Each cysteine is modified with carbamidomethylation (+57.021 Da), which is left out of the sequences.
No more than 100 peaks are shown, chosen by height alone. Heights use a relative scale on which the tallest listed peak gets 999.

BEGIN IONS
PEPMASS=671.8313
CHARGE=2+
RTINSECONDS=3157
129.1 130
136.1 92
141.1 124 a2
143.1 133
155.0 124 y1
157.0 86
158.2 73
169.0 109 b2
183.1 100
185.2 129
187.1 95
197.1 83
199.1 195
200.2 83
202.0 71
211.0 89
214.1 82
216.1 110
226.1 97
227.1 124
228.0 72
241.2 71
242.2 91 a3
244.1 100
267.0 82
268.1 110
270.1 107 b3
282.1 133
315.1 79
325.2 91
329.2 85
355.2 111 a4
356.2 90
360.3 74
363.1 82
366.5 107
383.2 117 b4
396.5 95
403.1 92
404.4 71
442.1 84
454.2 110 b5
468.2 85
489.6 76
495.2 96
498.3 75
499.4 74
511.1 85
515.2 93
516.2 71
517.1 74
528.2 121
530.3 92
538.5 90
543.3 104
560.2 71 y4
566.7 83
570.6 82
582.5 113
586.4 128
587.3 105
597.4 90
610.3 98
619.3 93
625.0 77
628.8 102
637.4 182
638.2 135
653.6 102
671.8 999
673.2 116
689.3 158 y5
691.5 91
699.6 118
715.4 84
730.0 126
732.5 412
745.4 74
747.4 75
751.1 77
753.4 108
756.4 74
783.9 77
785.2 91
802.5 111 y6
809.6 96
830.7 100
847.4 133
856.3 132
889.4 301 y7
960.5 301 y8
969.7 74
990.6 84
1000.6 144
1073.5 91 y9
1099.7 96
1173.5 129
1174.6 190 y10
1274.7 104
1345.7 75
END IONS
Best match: APTLASLENCMK[+8.0142], confident
Formula: C49[13C]6H95N13[15N]2O19S2
Monoisotopic mass: 1341.6512 Da
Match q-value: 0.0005

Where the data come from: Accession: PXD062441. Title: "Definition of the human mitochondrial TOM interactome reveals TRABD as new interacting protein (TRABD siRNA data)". The biological material was derived from Homo sapiens. The sample: strain: HEK293 Flp-In T-REx; material: whole cell lysate; medium: SILAC DMEM high glucose with 10% dialyzed FBS; time: 72 h after siRNA transfection; silac mix: TRABD siRNA versus non-targeting siRNA. The digest was prepared with trypsin. The measurements used Orbitrap Ascend as the mass spectrometer and HCD for fragmentation. The fragment scans are low resolution (about ±0.5 m/z).